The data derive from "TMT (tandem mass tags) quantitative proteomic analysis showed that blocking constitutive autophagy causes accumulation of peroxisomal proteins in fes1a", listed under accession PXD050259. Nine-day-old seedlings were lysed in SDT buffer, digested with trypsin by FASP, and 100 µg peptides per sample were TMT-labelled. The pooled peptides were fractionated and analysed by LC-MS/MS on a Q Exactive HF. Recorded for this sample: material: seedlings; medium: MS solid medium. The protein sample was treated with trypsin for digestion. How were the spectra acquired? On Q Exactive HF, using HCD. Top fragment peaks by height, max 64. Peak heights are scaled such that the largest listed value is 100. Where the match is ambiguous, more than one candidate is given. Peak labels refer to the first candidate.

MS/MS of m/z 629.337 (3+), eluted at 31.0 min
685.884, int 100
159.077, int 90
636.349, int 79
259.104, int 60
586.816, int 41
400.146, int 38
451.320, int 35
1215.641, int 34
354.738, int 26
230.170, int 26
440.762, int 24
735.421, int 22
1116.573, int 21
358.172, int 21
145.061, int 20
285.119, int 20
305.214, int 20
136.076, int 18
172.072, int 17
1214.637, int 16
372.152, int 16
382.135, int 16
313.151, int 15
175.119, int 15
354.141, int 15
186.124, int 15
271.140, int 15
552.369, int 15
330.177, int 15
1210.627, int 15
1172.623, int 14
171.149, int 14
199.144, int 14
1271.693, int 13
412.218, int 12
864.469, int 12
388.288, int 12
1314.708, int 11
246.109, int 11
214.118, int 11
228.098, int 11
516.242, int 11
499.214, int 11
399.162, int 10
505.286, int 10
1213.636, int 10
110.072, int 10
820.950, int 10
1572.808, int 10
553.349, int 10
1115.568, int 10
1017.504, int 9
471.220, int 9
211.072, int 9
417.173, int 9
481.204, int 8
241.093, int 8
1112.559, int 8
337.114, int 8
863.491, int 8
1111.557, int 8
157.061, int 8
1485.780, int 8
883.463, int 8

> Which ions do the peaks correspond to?
451.320  y1 +K[TMTpro]
552.369  y2 +T
354.738  y3²⁺ +R
440.762  y5²⁺ +GD
505.286  y6²⁺ +E
1172.623  y7 +Y
586.816  y7²⁺
1271.693  y8 +V
636.349  y8²⁺
685.884  y9²⁺ +V
735.421  y10²⁺ +V
820.950  y12²⁺ +GN
864.469  y13²⁺ +S
159.077  b2 +SA
246.109  b3 +S
417.173  b5 +GN
516.242  b6 +V
863.491  y5-NH3
228.098  b3-H2O
285.119  b4-H2O
399.162  b5-H2O
400.146  b5-NH3
499.214  b6-NH3
145.061  internal SG
171.149  internal VV-CO
172.072  internal GN
186.124  internal NV-CO
199.144  internal VV
214.118  internal NV
241.093  internal SGN-H2O
259.104  internal SGN
271.140  internal GNV
358.172  internal SGNV
136.076  imm. Y
305.214  whole tag

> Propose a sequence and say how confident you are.
SASGNVVVYEGDRTK[TMTpro] [almost certain, 99%]

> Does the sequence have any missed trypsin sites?
The missed-cleavage count is 1, with no cut after R13.

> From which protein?
Protein disulfide isomerase-like 1-1 (PDIL1-1, Q9XI01), residues 456 to 470 (not unique: other genes encoding it, 5).

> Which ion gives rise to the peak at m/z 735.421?
m/z 735.421 corresponds to y10²⁺, i.e. the last 10 residues (VVVYEGDRTK), charge 2+.